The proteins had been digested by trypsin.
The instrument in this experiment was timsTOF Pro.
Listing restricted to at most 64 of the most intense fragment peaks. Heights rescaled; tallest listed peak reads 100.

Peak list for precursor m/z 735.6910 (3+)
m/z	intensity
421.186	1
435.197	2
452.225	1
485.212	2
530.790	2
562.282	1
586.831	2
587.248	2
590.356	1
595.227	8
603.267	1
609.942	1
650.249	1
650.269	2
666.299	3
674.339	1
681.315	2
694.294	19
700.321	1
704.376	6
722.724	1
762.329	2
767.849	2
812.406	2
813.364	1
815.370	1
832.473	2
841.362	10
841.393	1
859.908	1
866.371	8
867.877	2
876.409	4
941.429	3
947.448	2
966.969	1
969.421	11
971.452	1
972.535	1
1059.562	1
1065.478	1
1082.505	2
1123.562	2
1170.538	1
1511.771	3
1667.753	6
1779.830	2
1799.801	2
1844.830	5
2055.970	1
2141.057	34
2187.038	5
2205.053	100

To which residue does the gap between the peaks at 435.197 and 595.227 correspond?
The interval measures 160.030 and matches cysteine (C) with carbamidomethylation, residue mass 160.031.

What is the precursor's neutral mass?
2204.051 Da, from (m/z − 1.00728) × 3.

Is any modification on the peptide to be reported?
Yes, it is modified: carbamidomethylation on C4 and oxidation on M11.

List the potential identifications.
1. RYDC[+57.0215]VFQLSGM[+15.9949]KDDIITK [confident]

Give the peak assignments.
mz,ion
421.186,b6++
435.197,b3
485.212,b7++
562.282,y10++
595.227,b4
666.299,a5
674.339,y12-NH3++
694.294,b5
704.376,y6
813.364,a6
832.473,y7
841.362,b6
866.371,b14++
941.429,a7
969.421,b7
972.535,y9-CH4SO
1059.562,y10-CH4SO
1065.478,b8-NH3
1082.505,b8
1123.562,y10
1511.771,y13
1844.830,b15
2205.053,prec

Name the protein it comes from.
Major histocompatibility complex class I-related gene protein-like (LOC116046343, A0A8C9X6Z4, Sander lucioperca), residues 599 to 616.